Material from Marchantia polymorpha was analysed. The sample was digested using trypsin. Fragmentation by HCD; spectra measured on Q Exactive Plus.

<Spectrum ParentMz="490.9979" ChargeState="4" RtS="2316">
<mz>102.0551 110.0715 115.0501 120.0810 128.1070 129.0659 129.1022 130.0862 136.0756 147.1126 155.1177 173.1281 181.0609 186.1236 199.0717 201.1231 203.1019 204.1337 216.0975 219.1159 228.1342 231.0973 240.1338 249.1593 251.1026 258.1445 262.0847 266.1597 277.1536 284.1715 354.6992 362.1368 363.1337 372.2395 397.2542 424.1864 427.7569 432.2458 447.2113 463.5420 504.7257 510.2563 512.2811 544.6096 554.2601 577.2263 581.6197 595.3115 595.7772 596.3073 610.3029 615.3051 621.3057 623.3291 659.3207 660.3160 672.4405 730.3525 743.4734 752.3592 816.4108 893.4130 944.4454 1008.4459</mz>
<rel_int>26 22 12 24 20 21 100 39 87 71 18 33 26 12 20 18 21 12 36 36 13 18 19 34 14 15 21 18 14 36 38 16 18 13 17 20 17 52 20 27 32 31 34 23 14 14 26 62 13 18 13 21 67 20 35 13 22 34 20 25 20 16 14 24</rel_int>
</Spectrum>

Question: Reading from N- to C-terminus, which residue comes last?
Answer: Residue: lysine (K).

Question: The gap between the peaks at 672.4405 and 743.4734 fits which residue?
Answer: The peaks are 71.0329 apart, matching alanine (A) with residue mass 71.0371.

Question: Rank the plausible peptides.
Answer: VTEKEEEEDEAGKLVQK, probability 0.99

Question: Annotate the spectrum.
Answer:
147.11 → y1
672.44 → y6
743.47 → y7
372.24 → y7^2
752.36 → y13^2
816.41 → y14^2
544.61 → y14^3
621.31 → y16^3
201.12 → b2
129.10 → y1-18
130.09 → y1-17
258.14 → y2-17
427.76 → y8-18^2
173.13 → a2
102.06 → imm(E)

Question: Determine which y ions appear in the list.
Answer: y1, y6, y7, y13, y14 and y16.

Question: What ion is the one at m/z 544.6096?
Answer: Ion: y14^3. m/z: 544.6096. Corresponds to the last 14 residues (KEEEEDEAGKLVQK), charge 3+.

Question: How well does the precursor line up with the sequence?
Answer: Referenced to the computed m/z of 490.9982, the error is -0.6 ppm.

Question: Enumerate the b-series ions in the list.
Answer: b2.